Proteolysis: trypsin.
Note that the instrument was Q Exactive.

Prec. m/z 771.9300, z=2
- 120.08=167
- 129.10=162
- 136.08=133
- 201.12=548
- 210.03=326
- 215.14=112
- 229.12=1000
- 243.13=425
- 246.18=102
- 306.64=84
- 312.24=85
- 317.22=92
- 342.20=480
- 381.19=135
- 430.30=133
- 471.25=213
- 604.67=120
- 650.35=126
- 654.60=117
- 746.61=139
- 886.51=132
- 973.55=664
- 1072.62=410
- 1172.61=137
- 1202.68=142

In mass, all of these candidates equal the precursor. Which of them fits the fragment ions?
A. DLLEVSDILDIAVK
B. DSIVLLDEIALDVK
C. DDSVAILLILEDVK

A, namely DLLEVSDILDIAVK.

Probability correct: 90%
Annotated peaks:
b(2)	229.12
y(9)	973.55
a(2)	201.12
b(3)	342.20
int. LE	243.13
y(10)	1072.62
b(4)	471.25
y(1)-H2O	129.10
y(4)	430.30
y(8)	886.51
int. LE-CO	215.14
y(2)	246.18
y(3)	317.22